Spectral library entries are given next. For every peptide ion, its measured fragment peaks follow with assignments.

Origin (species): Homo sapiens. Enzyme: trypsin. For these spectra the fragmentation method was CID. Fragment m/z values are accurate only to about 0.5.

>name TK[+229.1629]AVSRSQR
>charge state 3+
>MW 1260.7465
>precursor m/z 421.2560
m/z  rel_int  annotation
158.22  18
175.16  105  y1
176.18  33
230.20  26
248.25  30
272.22  73
273.25  14
280.22  19
285.45  21
286.30  24
287.23  37
290.25  15
294.25  24
304.24  327
305.20  44
313.27  22
314.24  80
315.25  62
316.24  130
319.22  13
333.37  12
340.78  15
344.70  34
358.84  154  b5 2+
359.96  13
362.27  12
376.39  32
377.34  12
388.21  36
389.52  21
390.35  44  y3
391.52  19
399.78  48
400.40  57
401.21  24
401.85  25
403.21  70
404.09  33
406.04  15
409.45  20
412.22  29
412.89  81
414.65  14
415.46  123  precursor-H2O 3+
458.01  17
465.97  193
479.98  1000  b7 2+
484.34  15
496.38  190
510.07  36
516.99  39
530.52  95  b3
535.48  15
544.41  366  b8 2+
545.34  60
546.27  36
552.66  190
553.51  330
554.47  136
567.45  13
575.92  21
675.36  14
676.38  15
803.41  13
Posterior probability: 0.90

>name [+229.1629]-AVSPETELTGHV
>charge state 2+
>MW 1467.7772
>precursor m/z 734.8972
m/z  rel_int  annotation
237.17  33  y2-H2O
255.12  81  y2
301.23  80  b1
312.19  85  y3
398.93  45
400.35  84  b2
413.25  107  y4
463.42  106
472.34  45
487.30  102  b3
526.30  91  y5
528.94  38
541.10  48
570.46  38
579.19  40
579.93  34
598.77  58
608.62  34
643.43  33
644.31  36
653.40  64
655.22  53
657.12  35
662.53  846
667.33  78
676.47  1000  b11 2+
677.26  87
685.45  400  a5
702.95  172
703.98  83
712.07  73
713.28  217  b5
714.18  87  b5 M+1
716.81  79
717.49  51
726.09  521  precursor-H2O 2+
748.90  39
756.33  59  y7
757.16  38
760.44  100
814.51  89  b6
815.55  32  b6 M+1
821.12  46
867.20  50
899.03  33
943.47  333  b7
944.45  70  b7 M+1
954.67  45
956.67  33
982.44  99  y9
983.51  38  y9 M+1
1056.53  363  b8
1057.53  129  b8 M+1
1069.51  78  y10
1113.58  33
1139.59  58  b9-H2O
1157.56  364  b9
1158.55  115  b9 M+1
1168.61  42  y11
1196.55  158  b10-H2O
1197.55  55  b10-H2O M+1
1214.61  607  b10
1215.59  226  b10 M+1
1311.57  40
Posterior probability: 0.99

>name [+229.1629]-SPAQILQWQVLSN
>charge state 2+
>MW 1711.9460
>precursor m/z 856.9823
m/z  rel_int  annotation
333.16  22  y3
432.34  20
560.29  54  y5
577.47  54
613.34  21  b4
641.31  38
691.02  618
692.04  22
726.46  98  b5
727.49  20  b5 M+1
746.41  89  y6
747.53  345
752.53  18
772.97  23
782.01  57
791.04  271
797.86  19
801.64  29
806.26  50
812.97  18
830.16  29
832.09  18
833.04  26
835.81  40
836.62  47
837.40  35
838.73  30
839.57  122  b6
840.78  58
841.58  140
844.29  18
845.49  30
846.61  20
847.33  25
848.10  64  precursor-H2O 2+
874.40  36  y7
875.38  26  y7 M+1
889.39  23
892.63  192
893.42  1000
898.62  24
899.37  19
927.42  53
932.65  23
942.84  19
952.76  21
964.81  28
967.52  141  b7
968.45  77  b7 M+1
982.03  21
987.45  57  y8
988.37  35  y8 M+1
998.82  18
1019.16  23
1031.69  20
1083.82  24
1153.58  149  b8
1154.54  55  b8 M+1
1190.19  34
1281.65  59
1282.73  20
1380.66  93  b10
1381.63  40  b10 M+1
1396.65  33  y12
Posterior probability: 0.99